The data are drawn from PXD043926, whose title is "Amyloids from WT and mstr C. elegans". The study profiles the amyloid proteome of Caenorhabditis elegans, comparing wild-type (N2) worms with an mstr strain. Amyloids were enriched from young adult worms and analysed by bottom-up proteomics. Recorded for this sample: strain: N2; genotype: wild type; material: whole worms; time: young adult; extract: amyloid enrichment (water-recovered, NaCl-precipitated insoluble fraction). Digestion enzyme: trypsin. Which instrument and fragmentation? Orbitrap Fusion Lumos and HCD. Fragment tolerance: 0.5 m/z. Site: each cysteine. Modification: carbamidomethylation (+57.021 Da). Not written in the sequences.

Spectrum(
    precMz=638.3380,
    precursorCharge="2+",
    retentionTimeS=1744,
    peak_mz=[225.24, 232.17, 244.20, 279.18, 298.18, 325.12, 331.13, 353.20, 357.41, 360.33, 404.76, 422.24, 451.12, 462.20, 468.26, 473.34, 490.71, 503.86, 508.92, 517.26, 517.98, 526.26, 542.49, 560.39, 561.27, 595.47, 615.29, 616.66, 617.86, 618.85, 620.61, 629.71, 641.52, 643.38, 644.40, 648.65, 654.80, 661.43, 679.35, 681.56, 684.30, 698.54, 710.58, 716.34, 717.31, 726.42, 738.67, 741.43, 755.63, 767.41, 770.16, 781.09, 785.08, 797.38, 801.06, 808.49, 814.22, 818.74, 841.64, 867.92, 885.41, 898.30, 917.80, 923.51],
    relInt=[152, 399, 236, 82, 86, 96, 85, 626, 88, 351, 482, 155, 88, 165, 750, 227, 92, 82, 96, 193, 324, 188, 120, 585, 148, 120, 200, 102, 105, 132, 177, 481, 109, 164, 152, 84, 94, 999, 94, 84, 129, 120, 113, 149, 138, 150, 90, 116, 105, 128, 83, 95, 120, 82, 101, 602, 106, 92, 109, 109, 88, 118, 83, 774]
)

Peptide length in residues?
Peptide length = 11 residues.

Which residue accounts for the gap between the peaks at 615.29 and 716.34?
The gap is 101.05, which matches threonine (T), residue mass 101.05.

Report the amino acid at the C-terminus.
R, arginine.

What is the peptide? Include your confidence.
[Gln->pyro-Glu]-QLQDFTSLKGR - 99%

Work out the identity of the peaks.
* 225.24 = b(2)
* 232.17 = y(2)
* 325.12 = a(3)
* 353.20 = b(3)
* 360.33 = y(3)
* 404.76 = y(7)++
* 451.12 = b(4)-NH3
* 468.26 = b(4)
* 473.34 = y(4)
* 526.26 = y(9)++
* 560.39 = y(5)
* 561.27 = y(5) isotope
* 615.29 = b(5)
* 629.71 = prec-H2O++
* 643.38 = y(6)-H2O
* 661.43 = y(6)
* 716.34 = b(6)
* 808.49 = y(7)
* 923.51 = y(8)

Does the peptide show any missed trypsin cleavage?
The count is 1, after K9.